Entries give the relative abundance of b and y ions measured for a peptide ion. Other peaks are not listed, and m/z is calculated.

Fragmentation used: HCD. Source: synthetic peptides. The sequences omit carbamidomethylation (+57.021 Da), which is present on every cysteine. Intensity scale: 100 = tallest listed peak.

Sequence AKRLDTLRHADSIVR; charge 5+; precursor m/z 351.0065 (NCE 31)
BEGIN PEAKS
[175.12]=56.7 [y1]
[200.14]=0.9 [b2]
[274.19]=100.0 [y2]
[292.68]=5.0 [b5++]
[318.87]=1.2 [b8+++]
[356.24]=3.7 [b3]
[364.55]=11.7 [b9+++]
[387.27]=13.0 [y3]
[388.23]=5.3 [b10+++]
[399.22]=2.4 [y7++]
[426.57]=43.4 [b11+++]
[455.58]=10.6 [b12+++]
[474.30]=10.6 [y4]
[477.80]=25.9 [b8++]
[546.33]=19.5 [b9++]
[581.84]=6.1 [b10++]
[584.35]=12.0 [b5]
[639.36]=20.1 [b11++]
[685.40]=1.1 [b6]
END PEAKS

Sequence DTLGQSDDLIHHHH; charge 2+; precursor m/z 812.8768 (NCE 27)
BEGIN PEAKS
[156.08]=100.0 [y1]
[217.08]=18.3 [b2]
[293.14]=27.2 [y2]
[387.19]=12.9 [b4]
[430.19]=31.0 [y3]
[515.25]=7.9 [b5]
[567.25]=49.0 [y4]
[602.28]=9.4 [b6]
[619.79]=11.4 [y10++]
[648.30]=47.4 [y11++]
[680.34]=14.8 [y5]
[704.84]=32.7 [y12++]
[735.34]=13.5 [b13++]
[755.36]=60.4 [y13++]
[793.42]=16.3 [y6]
[832.33]=8.2 [b8]
[908.45]=17.1 [y7]
[1023.48]=16.8 [y8]
[1058.50]=8.7 [b10]
[1110.51]=36.5 [y9]
[1195.56]=12.5 [b11]
[1295.59]=17.9 [y11]
[1332.62]=9.9 [b12]
[1469.68]=9.5 [b13]
END PEAKS

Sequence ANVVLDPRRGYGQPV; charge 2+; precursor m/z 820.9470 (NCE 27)
BEGIN PEAKS
[186.09]=1.9 [b2]
[215.14]=4.9 [y2]
[285.16]=3.0 [b3]
[384.22]=2.6 [b4]
[497.31]=1.2 [b5]
[511.30]=0.8 [b9++]
[515.28]=100.0 [y9++]
[612.34]=3.1 [b6]
[649.85]=1.4 [b12++]
[713.88]=4.4 [b13++]
[728.41]=1.0 [y13++]
[1021.59]=0.9 [b9]
[1029.56]=5.4 [y9]
END PEAKS

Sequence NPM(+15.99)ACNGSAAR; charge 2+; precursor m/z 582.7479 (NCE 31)
BEGIN PEAKS
[175.12]=12.0 [y1]
[212.10]=13.6 [b2]
[317.19]=8.5 [y3]
[359.14]=13.6 [b3]
[368.16]=4.8 [y7++]
[404.23]=5.5 [y4]
[430.18]=8.7 [b4]
[461.25]=27.6 [y5]
[477.20]=6.3 [y9++]
[525.73]=100.0 [y10++]
[575.29]=36.4 [y6]
[735.32]=52.9 [y7]
[806.36]=91.5 [y8]
[953.39]=14.1 [y9]
END PEAKS

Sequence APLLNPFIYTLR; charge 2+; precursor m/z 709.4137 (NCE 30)
BEGIN PEAKS
[169.10]=38.6 [b2]
[175.12]=11.1 [y1]
[282.18]=38.3 [b3]
[395.27]=12.3 [b4]
[455.26]=3.1 [y7++]
[509.31]=19.0 [b5]
[552.31]=7.0 [y4]
[665.40]=5.3 [y5]
[673.90]=15.9 [y11++]
[812.47]=7.9 [y6]
[909.52]=100.0 [y7]
[1023.56]=52.4 [y8]
[1136.65]=24.2 [y9]
[1249.73]=13.7 [y10]
END PEAKS

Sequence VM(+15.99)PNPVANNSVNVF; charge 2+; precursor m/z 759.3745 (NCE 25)
BEGIN PEAKS
[166.09]=100.0 [y1]
[247.11]=44.9 [b2]
[265.15]=21.0 [y2]
[379.20]=12.0 [y3]
[458.21]=18.5 [b4]
[654.33]=30.4 [b6]
[725.37]=33.6 [b7]
[839.41]=7.7 [b8]
[864.42]=6.4 [y8]
[953.45]=6.4 [b9]
[1040.48]=9.0 [b10]
[1060.54]=9.8 [y10]
[1139.55]=11.9 [b11]
[1253.59]=13.7 [b12]
END PEAKS